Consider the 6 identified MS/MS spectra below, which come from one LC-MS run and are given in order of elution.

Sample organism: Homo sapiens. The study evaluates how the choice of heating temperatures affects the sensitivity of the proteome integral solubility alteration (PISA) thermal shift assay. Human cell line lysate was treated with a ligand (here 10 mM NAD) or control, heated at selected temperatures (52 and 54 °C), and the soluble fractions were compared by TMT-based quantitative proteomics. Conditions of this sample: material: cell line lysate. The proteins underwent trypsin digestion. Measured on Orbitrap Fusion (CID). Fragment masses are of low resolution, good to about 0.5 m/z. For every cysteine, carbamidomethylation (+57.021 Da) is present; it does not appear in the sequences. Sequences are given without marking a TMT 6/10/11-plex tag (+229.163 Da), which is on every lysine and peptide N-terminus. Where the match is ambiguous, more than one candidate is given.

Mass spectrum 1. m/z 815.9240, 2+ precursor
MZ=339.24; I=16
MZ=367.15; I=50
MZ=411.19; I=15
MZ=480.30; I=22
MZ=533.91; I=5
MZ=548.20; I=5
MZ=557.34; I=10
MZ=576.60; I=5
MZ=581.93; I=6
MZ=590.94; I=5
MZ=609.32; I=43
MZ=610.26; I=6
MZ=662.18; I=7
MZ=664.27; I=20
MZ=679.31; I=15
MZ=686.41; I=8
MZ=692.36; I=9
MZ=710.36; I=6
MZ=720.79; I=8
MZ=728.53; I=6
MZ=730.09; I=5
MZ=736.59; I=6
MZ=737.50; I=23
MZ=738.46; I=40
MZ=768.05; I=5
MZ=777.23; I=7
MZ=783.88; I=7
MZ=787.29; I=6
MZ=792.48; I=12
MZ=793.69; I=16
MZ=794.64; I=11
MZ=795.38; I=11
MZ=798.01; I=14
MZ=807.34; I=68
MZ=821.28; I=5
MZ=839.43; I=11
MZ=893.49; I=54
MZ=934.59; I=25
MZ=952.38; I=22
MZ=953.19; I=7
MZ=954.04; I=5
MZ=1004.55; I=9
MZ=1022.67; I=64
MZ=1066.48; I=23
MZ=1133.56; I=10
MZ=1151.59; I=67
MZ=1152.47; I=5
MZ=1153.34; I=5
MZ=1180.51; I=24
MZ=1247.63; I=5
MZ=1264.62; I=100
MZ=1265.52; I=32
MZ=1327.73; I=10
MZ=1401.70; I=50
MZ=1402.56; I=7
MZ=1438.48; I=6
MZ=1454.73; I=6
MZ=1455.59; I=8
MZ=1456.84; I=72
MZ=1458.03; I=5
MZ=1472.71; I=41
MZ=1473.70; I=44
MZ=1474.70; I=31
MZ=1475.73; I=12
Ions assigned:
679.31  y5+
792.48  y6+
893.49  y7+
1022.67  y8+
1151.59  y9+
576.60  y9++
1264.62  y10+
367.15  b1+
480.30  b2+
609.32  b3+
738.46  b4+
839.43  b5+
952.38  b6+
1066.48  b7+
533.91  b7++
1180.51  b8+
590.94  b8++
1327.73  b9+
664.27  b9++
1456.84  b10+
548.20  y4-NH3+
662.18  y5-NH3+
1004.55  y8-H2O+
1133.56  y9-H2O+
1247.63  y10-NH3+
821.28  b5-H2O+
934.59  b6-H2O+
339.24  a1+
710.36  a4+
807.34  parent-H2O++
610.26  b3+ isotope
953.19  b6+ isotope
1152.47  y9+ isotope
1265.52  y10+ isotope
1458.03  b10+ isotope
Sequence: HLEETINNFER
Est. probability: 99%

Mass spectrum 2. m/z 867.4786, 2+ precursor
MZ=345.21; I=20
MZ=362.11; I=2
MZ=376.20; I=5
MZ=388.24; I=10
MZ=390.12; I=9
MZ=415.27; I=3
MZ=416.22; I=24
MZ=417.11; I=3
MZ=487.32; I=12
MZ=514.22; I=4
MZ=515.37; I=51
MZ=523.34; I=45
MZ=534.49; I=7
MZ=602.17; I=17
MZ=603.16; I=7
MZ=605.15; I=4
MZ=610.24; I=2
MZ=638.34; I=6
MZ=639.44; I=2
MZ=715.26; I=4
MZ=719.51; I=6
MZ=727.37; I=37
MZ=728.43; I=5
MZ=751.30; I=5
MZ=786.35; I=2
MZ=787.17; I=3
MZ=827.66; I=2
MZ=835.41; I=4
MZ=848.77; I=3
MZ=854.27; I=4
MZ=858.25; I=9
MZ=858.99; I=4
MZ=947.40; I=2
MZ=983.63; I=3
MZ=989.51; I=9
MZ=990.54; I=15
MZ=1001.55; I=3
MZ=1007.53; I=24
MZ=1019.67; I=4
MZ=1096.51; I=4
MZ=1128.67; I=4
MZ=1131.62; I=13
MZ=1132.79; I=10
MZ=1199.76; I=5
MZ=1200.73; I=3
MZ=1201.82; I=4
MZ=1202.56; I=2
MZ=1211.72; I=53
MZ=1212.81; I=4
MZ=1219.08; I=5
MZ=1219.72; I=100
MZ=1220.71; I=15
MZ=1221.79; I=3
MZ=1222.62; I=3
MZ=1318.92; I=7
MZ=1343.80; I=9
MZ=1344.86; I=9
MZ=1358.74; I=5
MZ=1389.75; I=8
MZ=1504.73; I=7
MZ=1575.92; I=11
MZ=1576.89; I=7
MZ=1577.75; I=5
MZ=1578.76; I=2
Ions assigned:
376.20  y1+
523.34  y2+
638.34  y3+
1007.53  y6+
1219.72  y8+
610.24  y8++
1389.75  y10+
345.21  b1+
416.22  b2+
515.37  b3+
727.37  b5+
983.63  b7+
1096.51  b8+
1211.72  b9+
1358.74  b10+
989.51  y6-H2O+
990.54  y6-NH3+
1202.56  y8-NH3+
388.24  a2+
487.32  a3+
858.25  parent-H2O++
417.11  b2+ isotope
639.44  y3+ isotope
728.43  b5+ isotope
1212.81  b9+ isotope
1220.71  y8+ isotope
Sequence: DAVPDQQLDFK
Est. probability: 99%

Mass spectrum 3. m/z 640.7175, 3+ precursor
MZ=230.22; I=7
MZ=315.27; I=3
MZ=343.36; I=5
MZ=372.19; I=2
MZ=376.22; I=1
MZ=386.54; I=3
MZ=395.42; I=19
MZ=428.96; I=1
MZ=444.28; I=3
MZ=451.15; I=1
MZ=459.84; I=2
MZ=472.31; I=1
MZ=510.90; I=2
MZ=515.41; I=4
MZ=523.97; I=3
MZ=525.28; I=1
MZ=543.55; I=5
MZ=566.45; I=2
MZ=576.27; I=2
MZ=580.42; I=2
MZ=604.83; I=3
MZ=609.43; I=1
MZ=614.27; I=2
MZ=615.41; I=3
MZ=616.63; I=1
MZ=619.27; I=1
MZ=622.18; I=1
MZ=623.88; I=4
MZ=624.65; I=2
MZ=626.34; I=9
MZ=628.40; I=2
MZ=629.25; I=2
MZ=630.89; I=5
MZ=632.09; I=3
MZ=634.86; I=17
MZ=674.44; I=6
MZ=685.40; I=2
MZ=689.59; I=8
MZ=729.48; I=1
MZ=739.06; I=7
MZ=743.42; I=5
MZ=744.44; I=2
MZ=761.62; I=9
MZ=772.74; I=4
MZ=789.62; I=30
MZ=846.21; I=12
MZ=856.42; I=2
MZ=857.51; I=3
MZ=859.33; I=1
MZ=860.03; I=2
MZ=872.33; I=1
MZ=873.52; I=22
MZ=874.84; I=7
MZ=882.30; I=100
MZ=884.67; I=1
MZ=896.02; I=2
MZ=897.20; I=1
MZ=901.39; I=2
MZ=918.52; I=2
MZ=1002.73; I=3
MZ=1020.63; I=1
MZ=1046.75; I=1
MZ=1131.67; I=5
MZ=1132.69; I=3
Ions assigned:
1131.67  y8+
789.62  b6+
395.42  b6++
1002.73  b8+
515.41  y2-NH3+
628.40  y3-NH3+
685.40  b5-NH3+
674.44  a5+
761.62  a6+
634.86  parent-H2O+++
1132.69  y8+ isotope
Sequence: SSGQLSGRSVSLRK
Est. probability: 90%

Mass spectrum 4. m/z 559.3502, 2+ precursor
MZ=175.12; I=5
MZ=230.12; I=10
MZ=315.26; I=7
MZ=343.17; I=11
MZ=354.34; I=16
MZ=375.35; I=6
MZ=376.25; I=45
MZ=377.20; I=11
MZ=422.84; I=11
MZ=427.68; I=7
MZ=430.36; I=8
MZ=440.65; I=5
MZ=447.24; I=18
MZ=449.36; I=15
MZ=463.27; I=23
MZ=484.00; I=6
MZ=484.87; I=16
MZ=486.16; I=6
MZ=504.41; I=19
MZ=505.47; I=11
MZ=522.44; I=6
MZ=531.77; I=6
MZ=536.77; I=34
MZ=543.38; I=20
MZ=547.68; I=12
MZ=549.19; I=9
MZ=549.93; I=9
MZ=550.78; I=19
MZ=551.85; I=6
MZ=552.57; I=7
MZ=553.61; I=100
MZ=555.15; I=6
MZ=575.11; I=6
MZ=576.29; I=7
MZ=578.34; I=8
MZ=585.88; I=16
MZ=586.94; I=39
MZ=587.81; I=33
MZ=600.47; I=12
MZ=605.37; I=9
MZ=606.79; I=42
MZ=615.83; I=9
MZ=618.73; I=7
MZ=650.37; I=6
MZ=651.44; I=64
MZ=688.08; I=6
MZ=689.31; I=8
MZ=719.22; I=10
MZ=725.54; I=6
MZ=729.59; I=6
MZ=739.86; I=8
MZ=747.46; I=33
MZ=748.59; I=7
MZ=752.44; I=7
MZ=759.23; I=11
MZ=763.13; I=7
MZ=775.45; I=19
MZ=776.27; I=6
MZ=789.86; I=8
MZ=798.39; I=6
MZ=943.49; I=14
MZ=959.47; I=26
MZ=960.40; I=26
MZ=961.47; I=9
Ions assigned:
175.12  y1+
775.45  y7+
343.17  b1+
430.36  b2+
543.38  b3+
600.47  b4+
747.46  b5+
943.49  b7+
729.59  b5-H2O+
315.26  a1+
748.59  b5+ isotope
776.27  y7+ isotope
Sequence: LSLGFPVR
Est. probability: 90%

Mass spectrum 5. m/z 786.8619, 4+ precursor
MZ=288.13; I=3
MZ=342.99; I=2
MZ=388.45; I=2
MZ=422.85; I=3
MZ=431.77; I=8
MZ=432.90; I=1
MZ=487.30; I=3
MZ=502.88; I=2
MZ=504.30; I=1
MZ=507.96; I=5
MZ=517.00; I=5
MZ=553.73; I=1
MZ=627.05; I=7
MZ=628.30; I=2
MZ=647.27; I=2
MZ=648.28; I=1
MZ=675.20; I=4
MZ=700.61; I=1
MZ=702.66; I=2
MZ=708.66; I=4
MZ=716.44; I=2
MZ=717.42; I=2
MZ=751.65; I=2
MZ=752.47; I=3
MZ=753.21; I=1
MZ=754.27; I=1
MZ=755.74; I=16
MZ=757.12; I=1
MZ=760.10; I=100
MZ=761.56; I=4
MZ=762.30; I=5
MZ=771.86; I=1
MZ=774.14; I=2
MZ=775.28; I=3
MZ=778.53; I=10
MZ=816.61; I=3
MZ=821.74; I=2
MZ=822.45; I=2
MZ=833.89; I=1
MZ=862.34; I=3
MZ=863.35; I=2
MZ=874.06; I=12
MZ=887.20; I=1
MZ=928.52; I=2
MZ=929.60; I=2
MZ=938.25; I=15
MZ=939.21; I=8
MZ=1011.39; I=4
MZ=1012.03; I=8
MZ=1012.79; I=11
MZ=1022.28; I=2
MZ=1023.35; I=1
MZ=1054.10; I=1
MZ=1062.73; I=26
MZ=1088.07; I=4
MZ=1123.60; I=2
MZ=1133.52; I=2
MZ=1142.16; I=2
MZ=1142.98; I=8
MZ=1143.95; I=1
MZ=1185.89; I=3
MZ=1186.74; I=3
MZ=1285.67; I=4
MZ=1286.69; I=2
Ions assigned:
816.61  y14++
938.25  y16++
1011.39  y17++
1142.16  y19++
487.30  b2+
775.28  b4+
862.34  b5+
755.74  y19-H2O+++
1285.67  b20-H2O++
863.35  b5+ isotope
Sequence: WACQSCTFENEAAAVLCSICERPR
Est. probability: 90%

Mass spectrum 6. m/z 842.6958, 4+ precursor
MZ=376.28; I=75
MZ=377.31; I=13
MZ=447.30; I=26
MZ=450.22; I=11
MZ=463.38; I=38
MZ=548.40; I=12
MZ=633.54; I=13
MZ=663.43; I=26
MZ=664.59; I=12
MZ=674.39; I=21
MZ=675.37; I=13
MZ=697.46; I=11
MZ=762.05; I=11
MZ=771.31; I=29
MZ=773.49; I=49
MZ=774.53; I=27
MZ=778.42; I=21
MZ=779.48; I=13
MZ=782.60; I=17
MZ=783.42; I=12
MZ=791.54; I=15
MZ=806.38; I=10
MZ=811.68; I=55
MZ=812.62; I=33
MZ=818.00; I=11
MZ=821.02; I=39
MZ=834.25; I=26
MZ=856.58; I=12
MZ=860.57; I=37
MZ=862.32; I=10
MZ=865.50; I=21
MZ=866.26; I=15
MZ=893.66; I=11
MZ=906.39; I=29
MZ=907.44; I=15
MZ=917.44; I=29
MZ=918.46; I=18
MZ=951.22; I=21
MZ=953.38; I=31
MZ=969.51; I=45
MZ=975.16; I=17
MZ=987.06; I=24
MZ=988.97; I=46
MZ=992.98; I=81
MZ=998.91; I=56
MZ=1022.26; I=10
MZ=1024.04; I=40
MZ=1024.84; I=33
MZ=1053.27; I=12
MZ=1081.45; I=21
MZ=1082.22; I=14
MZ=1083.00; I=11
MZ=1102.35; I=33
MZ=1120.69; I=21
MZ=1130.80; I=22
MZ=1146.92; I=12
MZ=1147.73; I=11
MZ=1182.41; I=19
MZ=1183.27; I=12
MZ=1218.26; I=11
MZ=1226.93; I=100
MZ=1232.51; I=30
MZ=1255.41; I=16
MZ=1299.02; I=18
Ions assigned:
376.28  y1+
447.30  y2+
548.40  y3+
663.43  y4+
778.42  y5+
906.39  y6+
791.54  y12++
1022.26  y16++
674.39  b4+
773.49  b5+
860.57  b6+
1146.92  b19++
1182.41  b20++
762.05  b13-H2O++
811.68  b14-H2O++
377.31  y1+ isotope
664.59  y4+ isotope
774.53  b5+ isotope
779.48  y5+ isotope
907.44  y6+ isotope
Sequence: LMTVVSGPDPVNTVFLNFMAVQDDTAK
Est. probability: 99%